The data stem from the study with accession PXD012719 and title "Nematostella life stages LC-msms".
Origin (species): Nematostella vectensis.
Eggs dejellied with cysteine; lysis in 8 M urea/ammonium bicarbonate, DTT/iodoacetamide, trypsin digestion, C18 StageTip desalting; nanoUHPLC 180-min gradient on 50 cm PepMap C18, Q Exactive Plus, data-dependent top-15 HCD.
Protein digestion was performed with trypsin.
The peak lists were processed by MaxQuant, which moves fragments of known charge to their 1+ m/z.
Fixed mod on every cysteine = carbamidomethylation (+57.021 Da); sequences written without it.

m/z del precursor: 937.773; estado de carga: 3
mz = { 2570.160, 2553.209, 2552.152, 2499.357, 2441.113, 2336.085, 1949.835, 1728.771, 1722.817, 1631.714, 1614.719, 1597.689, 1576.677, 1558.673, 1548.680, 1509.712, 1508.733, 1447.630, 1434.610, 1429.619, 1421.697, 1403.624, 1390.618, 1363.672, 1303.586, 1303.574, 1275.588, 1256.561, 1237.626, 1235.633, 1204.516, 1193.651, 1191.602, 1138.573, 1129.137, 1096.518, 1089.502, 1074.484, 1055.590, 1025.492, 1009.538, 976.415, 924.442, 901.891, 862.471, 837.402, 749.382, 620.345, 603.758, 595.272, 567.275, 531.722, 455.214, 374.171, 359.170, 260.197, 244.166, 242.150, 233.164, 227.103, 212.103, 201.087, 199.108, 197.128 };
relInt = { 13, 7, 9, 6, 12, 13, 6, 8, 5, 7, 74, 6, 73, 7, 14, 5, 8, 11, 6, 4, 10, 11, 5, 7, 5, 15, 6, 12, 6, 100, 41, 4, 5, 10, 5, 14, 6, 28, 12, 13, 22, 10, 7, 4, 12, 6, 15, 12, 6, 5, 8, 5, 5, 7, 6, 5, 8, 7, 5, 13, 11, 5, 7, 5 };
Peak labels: 260.197 -> y(2), 620.345 -> y(5), 749.382 -> y(6), 862.471 -> y(7), 1009.538 -> y(8), 1138.573 -> y(9), 1235.633 -> y(10), 1421.697 -> y(12), 1508.733 -> y(13), 1722.817 -> y(15), 2441.113 -> y(21), 2570.160 -> y(22), 242.150 -> b(3), 976.415 -> b(9), 1089.502 -> b(10), 1204.516 -> b(11), 1303.586 -> b(12), 1390.618 -> b(13), 1447.630 -> b(14), 1576.677 -> b(15), 901.891 -> b(17)++, 1949.835 -> b(18), 1429.619 -> b(14)-H2O, 1558.673 -> b(15)-H2O, 1275.588 -> a(12), 1548.680 -> a(15), 199.108 -> int(EP-CO), 227.103 -> int(EP), 374.171 -> int(PEF)
Possible identities: {"AAVENGCHHLDVSGEPEFLETMQLK": "99%"}
PTMs: only the fixed ones | Chemical formula: C120H187N33O41S2 | Explained intensity: 56% | Backbone bonds with an ion: 15 of 24 | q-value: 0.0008 | Observed mass: 2810.297 Da | Residues whose order the peaks leave open: A1-V3, N5-H9, T21-Q23, L24-K25